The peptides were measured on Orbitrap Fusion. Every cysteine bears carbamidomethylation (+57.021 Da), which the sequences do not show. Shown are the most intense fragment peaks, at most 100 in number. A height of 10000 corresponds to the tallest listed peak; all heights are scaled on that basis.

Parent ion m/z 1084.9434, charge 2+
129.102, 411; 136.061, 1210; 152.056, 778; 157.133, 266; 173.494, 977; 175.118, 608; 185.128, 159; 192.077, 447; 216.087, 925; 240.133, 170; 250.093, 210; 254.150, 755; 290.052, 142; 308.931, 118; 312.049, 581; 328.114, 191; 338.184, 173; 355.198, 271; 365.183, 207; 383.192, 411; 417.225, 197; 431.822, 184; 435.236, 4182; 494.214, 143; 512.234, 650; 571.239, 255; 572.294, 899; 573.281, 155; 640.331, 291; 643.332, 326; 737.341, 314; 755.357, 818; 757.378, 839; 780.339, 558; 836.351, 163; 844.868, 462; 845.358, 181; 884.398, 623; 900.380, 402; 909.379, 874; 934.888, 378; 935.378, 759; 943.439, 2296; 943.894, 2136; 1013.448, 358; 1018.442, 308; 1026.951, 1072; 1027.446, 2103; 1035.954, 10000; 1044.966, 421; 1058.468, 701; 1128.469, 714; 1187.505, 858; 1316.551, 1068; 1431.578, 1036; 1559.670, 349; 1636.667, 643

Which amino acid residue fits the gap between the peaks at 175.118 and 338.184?
Gap 163.066: tyrosine (Y), residue mass 163.063.

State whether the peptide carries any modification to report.
Yes (phosphorylation on S3).

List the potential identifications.
ALS[+79.9663]EEKDEEDGENAHPYR (secure)

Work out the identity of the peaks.
a2	157.133
y1	175.118
b2	185.128
b3-98	254.150
y2	338.184
b4-98	383.192
y3-18	417.225
y3	435.236
b5-98	512.234
y4	572.294
b6-98	640.331
y5	643.332
b7-98	755.357
y6	757.378
y13^2+	780.339
y14-17^2+	836.351
y14^2+	844.868
y14^2+ isotope	845.358
b8-98	884.398
y15-18^2+	900.380
y15^2+	909.379
y8	943.439
y16-98^2+	943.894
b9-98	1013.448
prec-98^2+	1035.954
y9	1058.468
b10-98	1128.469
y10	1187.505
y11	1316.551
y12	1431.578
y13	1559.670
b15-98	1636.667

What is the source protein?
SAM domain-containing protein SAMSN-1 (SAMSN1, Q9NSI8), residues 88 to 105.

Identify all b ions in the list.
b2.

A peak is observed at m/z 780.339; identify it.
That's y13^2+ at m/z 780.339, in other words the last 13 residues (KDEEDGENAHPYR), charge 2+.

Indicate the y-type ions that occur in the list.
y1, y2, y3, y4, y5, y6, y8, y9, y10, y11, y12, y13, y14 and y15.